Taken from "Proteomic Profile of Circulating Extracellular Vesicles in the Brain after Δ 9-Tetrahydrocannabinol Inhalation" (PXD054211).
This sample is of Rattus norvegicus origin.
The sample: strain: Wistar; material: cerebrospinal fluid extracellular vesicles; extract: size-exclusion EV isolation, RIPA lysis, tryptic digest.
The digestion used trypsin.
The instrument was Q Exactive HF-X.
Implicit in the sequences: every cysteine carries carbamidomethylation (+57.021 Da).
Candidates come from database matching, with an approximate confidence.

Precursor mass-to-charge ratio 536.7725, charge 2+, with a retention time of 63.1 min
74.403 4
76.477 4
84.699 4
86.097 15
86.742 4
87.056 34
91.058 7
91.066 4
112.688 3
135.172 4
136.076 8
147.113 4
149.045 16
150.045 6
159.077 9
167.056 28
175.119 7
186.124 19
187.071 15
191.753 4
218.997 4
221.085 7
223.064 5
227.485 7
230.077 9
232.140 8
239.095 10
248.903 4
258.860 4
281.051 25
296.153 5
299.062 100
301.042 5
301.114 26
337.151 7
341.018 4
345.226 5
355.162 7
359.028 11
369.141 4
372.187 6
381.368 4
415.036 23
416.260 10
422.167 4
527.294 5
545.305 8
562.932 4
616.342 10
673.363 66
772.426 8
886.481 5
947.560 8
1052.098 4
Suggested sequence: ADNVGAEALGR (secure, 99%)
Molecular formula: C43H73N15O17
Calculated mass: 1071.5309 Da
Precursor error: -0.4 ppm
Bond coverage: 9 of 10
Cleavage: one end was not made by the enzyme
Order taken from the database: A1-D2
Ion assignments:
* 86.10 = imm(L/I)
* 87.06 = imm(N)
* 159.08 = a2
* 175.12 = y1
* 187.07 = b2
* 232.14 = y2
* 301.11 = b3
* 345.23 = y3
* 416.26 = y4
* 527.29 = y5-H2O
* 545.31 = y5
* 616.34 = y6
* 673.36 = y7
* 772.43 = y8
* 886.48 = y9